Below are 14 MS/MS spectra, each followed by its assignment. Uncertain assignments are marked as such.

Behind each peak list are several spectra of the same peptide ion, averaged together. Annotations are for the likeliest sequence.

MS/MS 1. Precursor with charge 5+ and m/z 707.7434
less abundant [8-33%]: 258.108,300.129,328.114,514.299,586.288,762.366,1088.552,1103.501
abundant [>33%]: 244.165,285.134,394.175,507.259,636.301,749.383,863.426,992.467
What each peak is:
mz,ion
258.108,internal QE
285.134,b2
394.175,y3
507.259,y4
586.288,b16+++
636.301,y5
749.383,y6
863.426,y7
992.467,y8
1103.501,y9-NH3
Putative peptide: HFAATGKPLFSSHM[+15.9949]IDLSEESLQENIEIC[+57.0215]SK
Match confidence: highly likely
Alternatives: -

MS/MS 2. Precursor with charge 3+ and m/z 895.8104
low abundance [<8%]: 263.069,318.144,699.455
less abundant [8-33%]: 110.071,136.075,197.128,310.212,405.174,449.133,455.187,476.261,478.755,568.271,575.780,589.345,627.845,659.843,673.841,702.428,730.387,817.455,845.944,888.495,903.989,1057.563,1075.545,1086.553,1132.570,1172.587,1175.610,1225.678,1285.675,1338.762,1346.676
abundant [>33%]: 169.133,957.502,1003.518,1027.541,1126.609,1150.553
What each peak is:
mz,ion
110.071,Imm-H
169.133,internal PV-CO
197.128,internal PV
263.069,internal DM[+15.9949]
310.212,internal PVI
449.133,internal DADM[+15.9949]
476.261,b5
575.780,b11++
589.345,b6
673.841,b13++
702.428,b7
730.387,b14++
817.455,b8
888.495,b9
1003.518,b10
1086.553,b11-CH4SO
1150.553,b11
1346.676,b13
Putative peptide: HGPLALIDADM[+15.9949]PVIVVAPNN[+0.9840]ELLEK
Match confidence: about even
Alternatives: HGPLALIDADM[+15.9949]PVIVVAPN[+0.9840]NELLEK (about even)

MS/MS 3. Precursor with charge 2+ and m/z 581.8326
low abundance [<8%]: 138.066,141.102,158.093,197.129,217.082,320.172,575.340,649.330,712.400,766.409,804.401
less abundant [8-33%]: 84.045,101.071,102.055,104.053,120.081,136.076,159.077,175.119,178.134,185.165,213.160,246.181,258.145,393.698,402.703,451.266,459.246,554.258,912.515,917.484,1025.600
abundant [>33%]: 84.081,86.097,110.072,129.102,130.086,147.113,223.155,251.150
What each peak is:
mz,ion
84.045,Imm-E-H2O
84.081,Imm-K-NH3
86.097,Imm-L/I
102.055,Imm-E
110.072,Imm-H
129.102,y1-H2O
130.086,y1-NH3
147.113,y1
185.165,internal LV-CO
213.160,internal LV
217.082,internal SE
223.155,a2
246.181,y2
251.150,b2
320.172,b3-H2O
393.698,b7-H2O++
402.703,b7++
451.266,b4
459.246,b8++
575.340,y5
712.400,y6
804.401,b7
912.515,y8
917.484,b8
1025.600,y9
Putative peptide: HLSLHSELVK
Match confidence: almost certain
Alternatives: -

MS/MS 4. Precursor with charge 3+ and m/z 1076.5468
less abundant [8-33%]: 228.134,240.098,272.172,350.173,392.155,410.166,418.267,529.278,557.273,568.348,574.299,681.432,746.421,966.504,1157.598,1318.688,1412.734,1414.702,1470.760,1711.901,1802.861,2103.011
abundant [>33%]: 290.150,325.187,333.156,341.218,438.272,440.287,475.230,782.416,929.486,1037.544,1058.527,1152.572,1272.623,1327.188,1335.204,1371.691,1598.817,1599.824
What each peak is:
mz,ion
290.150,internal FAA
333.156,b3
418.267,y4
475.230,b5
557.273,b6-NH3
574.299,b6
746.421,y7
966.504,y9
1037.544,y10
1152.572,y11
1412.734,y27++
1414.702,y13
1802.861,y17
2103.011,y20
Putative peptide: GQFAAVPLN[+0.9840]ILGDKTTADYVDAGYWAASAIK
Match confidence: highly likely
Alternatives: -

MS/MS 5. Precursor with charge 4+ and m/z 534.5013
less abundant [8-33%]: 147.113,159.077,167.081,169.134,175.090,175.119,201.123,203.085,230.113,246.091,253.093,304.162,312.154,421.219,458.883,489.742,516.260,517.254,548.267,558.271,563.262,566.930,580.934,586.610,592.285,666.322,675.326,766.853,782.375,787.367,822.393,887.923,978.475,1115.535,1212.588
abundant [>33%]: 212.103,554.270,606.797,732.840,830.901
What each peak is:
mz,ion
147.113,y1
159.077,b2
175.090,internal AM-CO
203.085,internal AM
212.103,b3-H2O
230.113,b3
246.091,internal MN
253.093,internal DH
312.154,internal PVD
489.742,y10++
554.270,y16+++
558.271,y11++
592.285,y17+++
606.797,y12++
666.322,y13-H2O++
675.326,y13++
732.840,y14++
782.375,y15++
822.393,y16-NH3++
830.901,y16++
887.923,y17++
978.475,y10
1115.535,y11
1212.588,y12
Putative peptide: GTAMNPVDHPHGGGEGRNFGK
Match confidence: almost certain
Alternatives: -

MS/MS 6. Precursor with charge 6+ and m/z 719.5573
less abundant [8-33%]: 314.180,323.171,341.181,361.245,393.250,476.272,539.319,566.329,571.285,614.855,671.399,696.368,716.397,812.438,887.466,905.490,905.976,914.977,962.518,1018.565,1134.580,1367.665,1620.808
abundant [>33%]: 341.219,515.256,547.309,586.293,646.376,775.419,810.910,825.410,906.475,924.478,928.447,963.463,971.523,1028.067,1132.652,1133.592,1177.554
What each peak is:
mz,ion
314.180,b3
341.181,internal PGVS
361.245,y3
476.272,y4
539.319,internal PLLSQ
547.309,y5
646.376,y6
696.368,b7
775.419,y7
810.910,y15++
825.410,b8
905.976,b19-H2O++
906.475,b9-H2O
914.977,b19++
924.478,b9
962.518,b20-H2O++
971.523,b20++
1028.067,b21++
1367.665,y12
1620.808,y15
Putative peptide: GKQPGEVEVPVIGGHSGVTILPLLSQVPGVSFTEQEVADLTK
Match confidence: highly likely
Alternatives: -

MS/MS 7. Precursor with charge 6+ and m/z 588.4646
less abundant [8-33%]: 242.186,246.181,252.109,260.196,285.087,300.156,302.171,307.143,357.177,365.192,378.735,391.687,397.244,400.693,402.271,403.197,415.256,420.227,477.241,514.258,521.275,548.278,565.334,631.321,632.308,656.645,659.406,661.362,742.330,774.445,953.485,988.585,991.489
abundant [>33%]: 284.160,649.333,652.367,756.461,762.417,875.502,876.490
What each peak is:
mz,ion
246.181,y2
252.109,b2
300.156,b5++
357.177,b6++
365.192,b3
391.687,b7-H2O++
400.693,b7++
402.271,y4
514.258,b9++
565.334,y5
652.367,y6
953.485,y9
Putative peptide: HNLPHNSLNFVFHGGSGSTAQEIKDSVSYGVVK
Match confidence: highly likely
Alternatives: -

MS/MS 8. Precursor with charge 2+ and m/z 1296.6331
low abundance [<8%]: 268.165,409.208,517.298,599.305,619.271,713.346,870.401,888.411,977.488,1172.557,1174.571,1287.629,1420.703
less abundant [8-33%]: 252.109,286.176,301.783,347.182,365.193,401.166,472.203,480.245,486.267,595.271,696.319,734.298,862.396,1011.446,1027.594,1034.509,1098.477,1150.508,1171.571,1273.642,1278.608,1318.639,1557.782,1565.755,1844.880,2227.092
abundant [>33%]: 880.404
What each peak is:
mz,ion
252.109,b2
347.182,b3-H2O
365.193,b3
517.298,y4
599.305,b5
696.319,b6-NH3
713.346,b6
977.488,y10
1034.509,y11
1171.571,y12
1172.557,y12 iso1
1287.629,prec-H2O++
1318.639,y13
Putative peptide: HNLPHNSLN[+0.9840]FVFHGGSGSTAQEIK
Match confidence: about even
Alternatives: HNLPHN[+0.9840]SLNFVFHGGSGSTAQEIK (less likely)

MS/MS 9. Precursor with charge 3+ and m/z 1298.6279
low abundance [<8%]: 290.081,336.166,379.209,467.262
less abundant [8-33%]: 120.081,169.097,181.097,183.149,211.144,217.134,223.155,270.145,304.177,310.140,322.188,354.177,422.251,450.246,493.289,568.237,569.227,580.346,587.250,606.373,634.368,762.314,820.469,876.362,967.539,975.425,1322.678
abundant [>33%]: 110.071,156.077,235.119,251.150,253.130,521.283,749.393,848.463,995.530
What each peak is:
mz,ion
110.071,Imm-H
120.081,Imm-F
156.077,y1
169.097,internal PA
183.149,internal PL-CO
211.144,internal PL
223.155,a2
235.119,y2-H2O
251.150,b2
253.130,y2
270.145,internal PAT
290.081,internal C[+57.0215]E
304.177,b3-H2O
322.188,b3
336.166,y3-H2O
354.177,y3
379.209,b4
422.251,a5
450.246,b5
467.262,y4
493.289,a6
521.283,b6
580.346,y5
606.373,a7
634.368,b7
749.393,b8
762.314,internal PLC[+57.0215]EFD
820.469,a9
848.463,b9
967.539,a10
995.530,b10
1322.678,b13
Putative peptide: HLAGAAIDVFPTEPATNSDPFTSPLC[+57.0215]EFDNVLLTPH
Match confidence: highly likely
Alternatives: -

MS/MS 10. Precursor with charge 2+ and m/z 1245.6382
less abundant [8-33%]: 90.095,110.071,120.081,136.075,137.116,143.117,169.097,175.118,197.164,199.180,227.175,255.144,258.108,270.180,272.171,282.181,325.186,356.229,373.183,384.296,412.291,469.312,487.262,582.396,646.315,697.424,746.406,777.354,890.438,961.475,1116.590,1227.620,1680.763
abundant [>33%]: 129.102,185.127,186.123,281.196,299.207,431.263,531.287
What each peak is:
mz,ion
169.097,b2-NH3
175.118,y1
185.127,internal AI
186.123,b2
199.180,internal II-CO
227.175,internal II
255.144,y2-NH3
272.171,y2
281.196,b3-H2O
282.181,b3-NH3
299.207,b3
384.296,a4
412.291,b4
469.312,b5
531.287,y5
582.396,b6
646.315,y6
697.424,b7
777.354,y7
890.438,y8
961.475,y9
1680.763,y16
Putative peptide: GKIIGIDLGTTNSC[+57.0215]VAIMDGTTPR
Match confidence: almost certain
Alternatives: -

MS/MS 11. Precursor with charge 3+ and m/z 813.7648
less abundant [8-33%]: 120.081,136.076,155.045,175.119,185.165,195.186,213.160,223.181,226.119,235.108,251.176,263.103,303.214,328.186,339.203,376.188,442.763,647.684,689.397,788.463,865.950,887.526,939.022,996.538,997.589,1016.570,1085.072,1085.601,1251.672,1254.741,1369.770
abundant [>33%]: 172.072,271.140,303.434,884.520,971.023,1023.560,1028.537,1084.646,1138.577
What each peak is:
mz,ion
155.045,b2-NH3
172.072,b2
175.119,y1
185.165,internal VI-CO
213.160,internal VI
271.140,b3
303.214,y2
328.186,internal VID
442.763,y7++
865.950,y15++
884.520,y7
939.022,y17-CH4SO++
971.023,y17++
996.538,y18-CH4SO++
1028.537,y18++
1084.646,y9
1085.072,y19++
1254.741,y11
1369.770,y12
Putative peptide: GNVIDPLDM[+15.9949]VDGISLPELLEKR
Match confidence: almost certain
Alternatives: -

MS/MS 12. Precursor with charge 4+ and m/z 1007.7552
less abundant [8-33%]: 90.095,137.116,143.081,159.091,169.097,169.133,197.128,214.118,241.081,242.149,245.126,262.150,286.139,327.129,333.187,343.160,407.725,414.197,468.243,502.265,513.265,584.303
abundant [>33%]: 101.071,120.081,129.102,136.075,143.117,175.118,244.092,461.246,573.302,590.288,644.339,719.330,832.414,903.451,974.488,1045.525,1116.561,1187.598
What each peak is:
mz,ion
101.071,Imm-Q
143.081,internal AA
143.117,a2
175.118,y1
214.118,internal AAA
244.092,internal DQ
245.126,y2-NH3
262.150,y2
286.139,b3
333.187,y3
343.160,internal DQV
414.197,b4
461.246,y4
513.265,b5
584.303,b6
590.288,y5
719.330,y6
832.414,y7
903.451,y8
974.488,y9
1045.525,y10
1116.561,y11
1187.598,y12
Putative peptide: GIDQVALAVSEMDRVTQQNASLVQESAAAAAALEEQASR
Match confidence: highly likely
Alternatives: -

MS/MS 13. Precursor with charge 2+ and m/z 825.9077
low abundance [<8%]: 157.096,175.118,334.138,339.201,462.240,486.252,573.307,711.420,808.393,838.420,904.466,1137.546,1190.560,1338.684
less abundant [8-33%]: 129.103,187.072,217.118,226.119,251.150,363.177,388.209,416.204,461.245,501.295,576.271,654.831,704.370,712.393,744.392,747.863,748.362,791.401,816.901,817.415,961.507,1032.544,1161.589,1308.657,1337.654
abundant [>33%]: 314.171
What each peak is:
mz,ion
129.103,a2
157.096,b2
175.118,y1
187.072,internal GE
334.138,internal GEF
461.245,y4
462.240,y4 iso1
576.271,y5
654.831,y12++
704.370,y6
747.863,y14++
748.362,y14++ iso1
791.401,y7
816.901,prec-H2O++
817.415,prec-H2O++ iso1
961.507,y9
1032.544,y10
1161.589,y11
1190.560,b12
1308.657,y12
Putative peptide: GVGEFEAGISKN[+0.9840]GQTR
Match confidence: almost certain
Alternatives: -

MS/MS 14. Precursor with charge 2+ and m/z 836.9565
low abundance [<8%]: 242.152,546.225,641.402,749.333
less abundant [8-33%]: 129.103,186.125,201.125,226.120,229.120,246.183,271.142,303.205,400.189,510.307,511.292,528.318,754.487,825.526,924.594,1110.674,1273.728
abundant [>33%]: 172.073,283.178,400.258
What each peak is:
mz,ion
172.073,b2
186.125,internal GK
201.125,internal VE-CO
226.120,internal QP
229.120,internal VE
242.152,internal IQ
246.183,y2
271.142,b3
283.178,internal PGK
303.205,y3
400.189,b4
400.258,y4
511.292,y5-NH3
528.318,y5
546.225,b5-NH3
641.402,y6
749.333,b6
754.487,y7
825.526,y8
924.594,y9
1110.674,y10
1273.728,y11
Putative peptide: GNVEYWVALIQPGKV
Match confidence: almost certain
Alternatives: -

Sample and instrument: The biological source of the sample is Escherichia coli. The technique used to fragment the peptides was HCD.